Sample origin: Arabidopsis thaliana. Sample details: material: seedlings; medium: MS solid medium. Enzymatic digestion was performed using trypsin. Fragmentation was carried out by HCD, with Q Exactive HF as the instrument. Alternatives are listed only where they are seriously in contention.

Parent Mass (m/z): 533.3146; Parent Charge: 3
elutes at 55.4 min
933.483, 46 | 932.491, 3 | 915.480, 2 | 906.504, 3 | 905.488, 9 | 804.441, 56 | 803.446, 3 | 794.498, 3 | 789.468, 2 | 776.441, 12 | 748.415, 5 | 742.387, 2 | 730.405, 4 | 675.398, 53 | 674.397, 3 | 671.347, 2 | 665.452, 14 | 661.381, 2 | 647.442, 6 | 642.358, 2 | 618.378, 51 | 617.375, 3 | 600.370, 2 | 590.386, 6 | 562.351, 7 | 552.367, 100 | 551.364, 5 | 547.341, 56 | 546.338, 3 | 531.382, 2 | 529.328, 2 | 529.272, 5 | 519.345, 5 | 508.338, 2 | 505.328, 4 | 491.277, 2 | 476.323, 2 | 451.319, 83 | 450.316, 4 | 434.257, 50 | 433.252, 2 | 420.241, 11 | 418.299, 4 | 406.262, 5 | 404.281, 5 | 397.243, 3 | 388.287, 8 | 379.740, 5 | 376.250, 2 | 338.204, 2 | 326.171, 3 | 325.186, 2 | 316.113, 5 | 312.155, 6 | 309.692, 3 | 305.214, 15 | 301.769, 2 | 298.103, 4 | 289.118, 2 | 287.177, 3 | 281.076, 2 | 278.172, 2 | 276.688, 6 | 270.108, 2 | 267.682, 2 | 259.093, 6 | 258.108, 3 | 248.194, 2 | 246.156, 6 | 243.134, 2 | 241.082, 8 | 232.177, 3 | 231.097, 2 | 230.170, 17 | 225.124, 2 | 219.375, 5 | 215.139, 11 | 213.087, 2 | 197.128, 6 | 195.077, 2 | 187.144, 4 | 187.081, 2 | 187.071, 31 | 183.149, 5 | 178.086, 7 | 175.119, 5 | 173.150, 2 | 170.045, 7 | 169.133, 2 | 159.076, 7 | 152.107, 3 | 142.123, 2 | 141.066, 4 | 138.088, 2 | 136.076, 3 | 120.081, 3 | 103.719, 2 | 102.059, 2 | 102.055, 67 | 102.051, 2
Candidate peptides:
- (tmtpro)-ELAGEELTK(tmtpro) | 99%
Monoisotopic mass: 1596.9220 Da; Mass error: -0.0 ppm; Cleavages seen: 8 of 8; Neutral mass: 1596.922 Da; Residues the ladder does not order: none
What each peak is: y2 552.367, y1 451.319, Imm-E 102.055, b2 547.341, b5 804.441, b4 675.398, b3 618.378, b1 434.257, b6 933.483, int(GE) 187.071, cleaved tag 305.214, y3 665.452, a5 776.441, int(LT) 215.139, a6 905.488, int(EE-H2O) 241.082, int(GE-CO) 159.076, int(LT-H2O) 197.128, int(EE) 259.093, y2(2+) 276.688, y3-H2O 647.442, a3 590.386, a1 406.262, a2 519.345, int(GEE) 316.113, int(GEE-H2O) 298.103, int(LT-CO) 187.144, int(AGE) 258.108, y4 794.498, y5-NH3 906.504, b2-H2O 529.328, b6-H2O 915.480, int(EL) 243.134, int(EL-H2O) 225.124, y2-H2O(2+) 267.682, int(EE-CO) 231.097, b3-H2O 600.370